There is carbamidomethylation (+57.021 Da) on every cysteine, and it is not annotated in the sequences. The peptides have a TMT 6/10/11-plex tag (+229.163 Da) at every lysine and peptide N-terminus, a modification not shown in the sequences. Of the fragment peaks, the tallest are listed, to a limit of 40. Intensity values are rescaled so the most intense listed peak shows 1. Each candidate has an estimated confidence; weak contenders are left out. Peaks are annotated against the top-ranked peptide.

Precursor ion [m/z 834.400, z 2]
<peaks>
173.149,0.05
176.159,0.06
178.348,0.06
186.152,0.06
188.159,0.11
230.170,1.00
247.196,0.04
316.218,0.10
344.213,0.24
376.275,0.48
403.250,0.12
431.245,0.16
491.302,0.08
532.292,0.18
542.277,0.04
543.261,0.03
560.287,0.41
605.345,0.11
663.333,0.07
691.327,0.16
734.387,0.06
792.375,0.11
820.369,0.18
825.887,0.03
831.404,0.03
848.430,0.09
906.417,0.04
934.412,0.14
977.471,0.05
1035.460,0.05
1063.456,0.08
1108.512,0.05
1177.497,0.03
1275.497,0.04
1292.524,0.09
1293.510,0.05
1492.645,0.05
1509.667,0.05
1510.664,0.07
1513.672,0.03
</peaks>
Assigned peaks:
- 376.275: y1
- 491.302: y2
- 605.345: y3
- 734.387: y4
- 848.430: y5
- 977.471: y6
- 1108.512: y7
- 344.213: b1
- 431.245: b2
- 560.287: b3
- 691.327: b4
- 820.369: b5
- 934.412: b6
- 1063.456: b7
- 1177.497: b8
- 1292.524: b9
- 831.404: y5-NH3
- 542.277: b3-H2O
- 543.261: b3-NH3
- 1275.497: b9-NH3
- 316.218: a1
- 403.250: a2
- 532.292: a3
- 663.333: a4
- 792.375: a5
- 906.417: a6
- 1035.460: a7
- 825.887: p-NH3^2
- 230.170: tag ion
Candidate sequences:
1. NSEMENENDK [0.99]
Modifications: only the fixed ones
Elemental formula: C61[13C]8H112N16[15N]2O27S
Calculated mass: 1666.7874 Da
Intensity explained: 87%
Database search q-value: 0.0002
Source protein: DCC-interacting protein 13-beta (APPL2, Q8NEU8)
Position in protein: 419-428
Organism: Homo sapiens
Precursor neutral mass: 1666.785 Da
Order taken from the database: none

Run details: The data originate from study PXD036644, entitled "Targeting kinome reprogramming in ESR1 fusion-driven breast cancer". The study covers Homo sapiens and Mus musculus. Sample conditions: material: patient-derived xenograft tumor; clinical group: ER-positive breast cancer; fraction: 04. The digesting enzyme was trypsin. The instrument was LTQ Orbitrap, and the fragmentation method was HCD.